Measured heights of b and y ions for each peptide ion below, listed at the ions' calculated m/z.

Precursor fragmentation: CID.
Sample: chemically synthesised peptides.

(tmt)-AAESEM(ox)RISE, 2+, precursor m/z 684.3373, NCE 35
1067.467(8) [y9]; 1020.498(1) [b7]; 996.430(7) [y8]; 867.388(28) [y7]; 864.397(6) [b6]; 780.356(1) [y6]
717.362(99) [b5]; 651.313(100) [y5]; 610.811(36) [b9++]; 588.319(36) [b4]; 567.295(17) [b8++]; 510.753(35) [b7++]
504.278(8) [y4]; 501.287(47) [b3]; 498.719(2) [y8++]; 372.244(10) [b2]; 301.207(10) [b1]; 235.092(4) [y2]

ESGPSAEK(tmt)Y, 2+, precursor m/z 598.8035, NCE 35
1015.526(2) [b8]; 980.525(3) [y7]; 923.504(3) [y6]; 826.451(6) [y5]; 739.419(25) [y4]; 668.382(100) [y3]
658.268(7) [b7]; 539.339(74) [y2]; 534.282(9) [y8++]; 529.225(12) [b6]; 508.267(75) [b8++]; 490.766(79) [y7++]
462.255(27) [y6++]; 458.188(9) [b5]; 413.729(2) [y5++]; 371.156(1) [b4]; 370.213(2) [y4++]; 274.103(1) [b3]
182.081(2) [y1]

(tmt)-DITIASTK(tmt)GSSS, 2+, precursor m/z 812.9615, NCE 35
1432.841(1) [b10]; 1280.726(31) [y11]; 1167.642(57) [y10]; 1066.594(38) [y9]; 953.510(100) [y8]; 931.530(6) [b7]
882.473(63) [y7]; 830.482(15) [b6]; 795.441(38) [y6]; 760.440(51) [b11++]; 743.450(56) [b5]; 716.924(43) [b10++]
694.393(25) [y5]; 673.408(37) [b9++]; 672.413(53) [b4]; 644.897(57) [b8++]; 559.329(59) [b3]; 458.281(37) [b2]
345.197(69) [b1]

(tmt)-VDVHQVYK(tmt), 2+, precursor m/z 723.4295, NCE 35
1117.620(27) [y7]; 1070.583(20) [b7]; 1002.593(66) [y6]; 907.520(34) [b6]; 903.525(58) [y5]; 808.451(41) [b5]
766.466(40) [y4]; 680.393(36) [b4]; 638.407(43) [y3]; 559.314(5) [y7++]; 543.334(38) [b3]; 539.339(60) [y2]
535.795(1) [b7++]; 501.800(2) [y6++]; 454.264(2) [b6++]; 452.266(4) [y5++]; 444.266(100) [b2]; 404.729(2) [b5++]
376.276(30) [y1]; 329.239(12) [b1]

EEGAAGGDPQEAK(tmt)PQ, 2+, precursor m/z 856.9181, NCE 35
1469.707(34) [b13]; 1326.685(4) [y11]; 1255.648(18) [y10]; 1198.627(17) [y9]; 1141.605(9) [y8]; 1112.449(11) [b12]
1041.412(7) [b11]; 1026.578(100) [y7]; 929.525(3) [y6]; 912.369(5) [b10]; 801.467(12) [y5]; 792.397(4) [y14++]
784.311(24) [b9]; 783.883(28) [b14++]; 735.357(62) [b13++]; 727.875(13) [y13++]; 699.365(4) [y12++]; 687.258(37) [b8]
672.424(23) [y4]; 663.846(22) [y11++]; 628.328(8) [y10++]; 601.387(26) [y3]; 599.817(23) [y9++]; 572.231(2) [b7]
515.210(4) [b6]; 513.793(11) [y7++]; 458.188(4) [b5]; 387.151(2) [b4]; 244.129(8) [y2]

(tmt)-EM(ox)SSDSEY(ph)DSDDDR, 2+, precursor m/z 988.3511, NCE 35
1801.583(20) [b13]; 1686.556(19) [b12]; 1617.489(5) [y13]; 1571.529(2) [b11]; 1470.454(3) [y12]; 1456.502(4) [b10]
1369.470(45) [b9]; 1296.390(10) [y10]; 1254.443(22) [b8]; 1181.363(64) [y9]; 1094.331(5) [y8]; 1011.414(4) [b7]
965.288(100) [y7]; 882.371(18) [b6]; 795.339(61) [b5]; 735.731(12) [y12++]; 722.259(10) [y6]; 680.312(7) [b4]
648.699(1) [y10++]; 607.232(50) [y5]; 593.280(9) [b3]; 591.185(10) [y9++]; 547.669(6) [y8++]; 506.248(10) [b2]
359.213(16) [b1]; 290.146(11) [y2]

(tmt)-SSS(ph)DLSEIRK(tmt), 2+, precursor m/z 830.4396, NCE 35
1343.677(3) [y9]; 1284.603(7) [b9]; 1256.645(3) [y8]; 1128.502(3) [b8]; 1089.646(29) [y7]; 1015.418(11) [b7]
974.620(100) [y6]; 886.376(2) [b6]; 861.536(16) [y5]; 799.344(48) [b5]; 774.503(24) [y4]; 686.260(50) [b4]
672.342(11) [y9++]; 645.461(62) [y3]; 642.805(34) [b9++]; 628.826(7) [y8++]; 571.233(6) [b3]; 545.327(9) [y7++]
532.377(10) [y2]; 487.813(24) [y6++]; 431.271(2) [y5++]; 404.234(4) [b2]; 376.276(97) [y1]; 317.202(7) [b1]

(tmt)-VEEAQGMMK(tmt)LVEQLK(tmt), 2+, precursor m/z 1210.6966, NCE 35
1963.112(13) [y13]; 1932.033(30) [b13]; 1834.069(25) [y12]; 1803.975(55) [b12]; 1763.032(19) [y11]; 1674.932(65) [b11]
1634.974(65) [y10]; 1577.952(20) [y9]; 1575.864(57) [b10]; 1462.780(72) [b9]; 1446.912(41) [y8]; 1315.871(47) [y7]
1105.522(35) [b8]; 1046.581(55) [y14++]; 1023.062(48) [b14++]; 982.060(46) [y13++]; 974.481(50) [b7]; 966.520(100) [b13++]
958.613(68) [y6]; 917.538(62) [y12++]; 902.491(37) [b12++]; 882.020(18) [y11++]; 845.529(52) [y5]; 843.441(48) [b6]
837.970(24) [b11++]; 817.991(18) [y10++]; 789.480(9) [y9++]; 788.436(31) [b10++]; 786.419(48) [b5]; 746.461(60) [y4]
731.894(27) [b9++]; 723.960(6) [y8++]; 658.361(40) [b4]; 617.418(46) [y3]; 587.324(55) [b3]; 489.360(28) [y2]
458.281(32) [b2]; 376.276(36) [y1]

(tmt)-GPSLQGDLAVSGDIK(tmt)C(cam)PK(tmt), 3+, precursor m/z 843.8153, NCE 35
1645.971(3) [y11]; 1539.822(4) [b14]; 1532.887(5) [y10]; 1461.850(5) [y9]; 1426.738(48) [b13]; 1362.781(21) [y8]
1311.711(3) [b12]; 1275.750(10) [y7]; 1254.689(5) [b11]; 1218.728(4) [y6]; 1167.657(18) [b10]; 1122.127(23) [y17++]
1103.701(11) [y5]; 1077.585(3) [b17++]; 1073.601(4) [y16++]; 1068.589(25) [b9]; 1030.085(23) [y15++]; 1029.059(41) [b16++]
997.552(14) [b8]; 990.617(22) [y4]; 973.543(14) [y14++]; 949.043(32) [b15++]; 909.513(25) [y13++]; 884.468(78) [b7]
881.003(3) [y12++]; 823.489(84) [y11++]; 769.441(8) [b6]; 766.947(21) [y10++]; 731.429(23) [y9++]; 712.419(22) [b5]
681.894(19) [y8++]; 638.378(15) [y7++]; 633.359(27) [y3]; 609.868(10) [y6++]; 584.361(19) [b4]; 552.354(100) [y5++]
495.812(21) [y4++]; 473.328(45) [y2]; 471.276(14) [b3]; 376.276(21) [y1]; 287.192(7) [b1]

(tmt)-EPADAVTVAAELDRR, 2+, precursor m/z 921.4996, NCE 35
1667.880(21) [b14]; 1511.779(42) [b13]; 1483.786(6) [y14]; 1396.752(2) [b12]; 1315.696(1) [y12]; 1283.668(11) [b11]
1200.670(43) [y11]; 1154.625(5) [b10]; 1129.632(1) [y10]; 1083.588(6) [b9]; 1030.564(2) [y9]; 1012.551(11) [b8]
913.483(3) [b7]; 834.444(36) [b14++]; 830.448(3) [y7]; 812.435(12) [b6]; 759.411(1) [y6]; 742.397(76) [y14++]
713.367(7) [b5]; 658.352(1) [y12++]; 642.330(100) [b4]; 600.838(12) [y11++]; 559.331(2) [y4]; 527.303(4) [b3]
456.266(1) [b2]; 359.213(24) [b1]; 331.220(22) [y2]